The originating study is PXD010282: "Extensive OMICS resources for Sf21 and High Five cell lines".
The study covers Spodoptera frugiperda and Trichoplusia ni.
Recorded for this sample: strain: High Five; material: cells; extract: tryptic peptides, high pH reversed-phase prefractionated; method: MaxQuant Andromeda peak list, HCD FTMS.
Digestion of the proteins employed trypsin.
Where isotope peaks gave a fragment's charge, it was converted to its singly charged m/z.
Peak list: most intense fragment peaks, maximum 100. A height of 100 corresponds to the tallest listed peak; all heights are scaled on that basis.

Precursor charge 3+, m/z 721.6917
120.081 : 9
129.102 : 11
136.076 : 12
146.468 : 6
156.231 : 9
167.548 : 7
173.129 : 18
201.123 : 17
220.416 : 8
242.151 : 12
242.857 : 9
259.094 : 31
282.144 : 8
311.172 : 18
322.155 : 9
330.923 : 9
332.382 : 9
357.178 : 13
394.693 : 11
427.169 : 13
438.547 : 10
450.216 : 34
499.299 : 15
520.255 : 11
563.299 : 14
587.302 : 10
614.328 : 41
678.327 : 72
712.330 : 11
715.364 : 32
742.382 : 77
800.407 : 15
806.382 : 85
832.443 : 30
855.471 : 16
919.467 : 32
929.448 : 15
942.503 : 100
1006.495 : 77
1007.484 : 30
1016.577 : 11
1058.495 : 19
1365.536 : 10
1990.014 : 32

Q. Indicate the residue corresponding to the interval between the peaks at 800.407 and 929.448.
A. The spacing of 129.041 matches glutamate (E), whose residue mass is 129.043.

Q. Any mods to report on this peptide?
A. Yes, the peptide bears oxidation on M18.

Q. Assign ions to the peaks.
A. 322.155 y2; 450.216 y3; 563.299 y4; 678.327 y5; 806.382 y6; 919.467 y7; 1006.495 y8; 201.123 b2; 800.407 b8; 929.448 b9; 1058.495 b10; 499.299 y4-CH4SO; 614.328 y5-CH4SO; 742.382 y6-CH4SO; 394.693 y6-H2O²⁺; 855.471 y7-CH4SO; 942.503 y8-CH4SO; 311.172 b3-H2O; 173.129 a2; 242.151 QL internal; 259.094 EE internal; 357.178 QLD internal

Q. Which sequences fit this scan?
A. VTQLDSGVEEVSLQDIQM[Oxidation]R
Posterior probability: 99%
Other candidates: -